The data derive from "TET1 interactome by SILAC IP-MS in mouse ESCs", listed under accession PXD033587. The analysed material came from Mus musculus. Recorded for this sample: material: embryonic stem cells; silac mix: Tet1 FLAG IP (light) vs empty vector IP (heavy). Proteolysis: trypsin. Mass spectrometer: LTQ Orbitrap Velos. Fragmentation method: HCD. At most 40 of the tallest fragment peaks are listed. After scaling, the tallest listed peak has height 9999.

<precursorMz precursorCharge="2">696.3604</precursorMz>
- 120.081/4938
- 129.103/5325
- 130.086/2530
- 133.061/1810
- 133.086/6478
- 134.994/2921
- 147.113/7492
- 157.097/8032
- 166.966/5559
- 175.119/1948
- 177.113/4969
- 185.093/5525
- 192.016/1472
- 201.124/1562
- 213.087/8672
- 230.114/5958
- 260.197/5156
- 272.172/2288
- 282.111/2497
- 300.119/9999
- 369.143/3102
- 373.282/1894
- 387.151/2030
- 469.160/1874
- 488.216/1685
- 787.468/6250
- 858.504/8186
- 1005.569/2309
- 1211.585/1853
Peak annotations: 147.113 [y1 +K]; 260.197 [y2 +I]; 373.282 [y3 +L]; 787.468 [y7]; 858.504 [y8 +A]; 1005.569 [y9 +F]; 185.093 [b2 +SP]; 300.119 [b3 +D]; 387.151 [b4 +S]; 129.103 [y1-H2O]; 130.086 [y1-NH3]; 282.111 [b3-H2O]; 369.143 [b4-H2O]; 157.097 [a2]; 213.087 [int PD]; 120.081 [immonium F]
Sequence: SPDSFATNQALIK, secure
Molecular formula: C61H98N16O21 | Calculated mass: 1390.7092 Da | Error: -2.2 ppm | Matched intensity: 68% | Backbone bonds with an ion: 8 of 12 | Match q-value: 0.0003 | Organism: Mus musculus | Measured neutral mass: 1390.706 Da | Order not fixed by the main ion series: S1-P2, T7-A10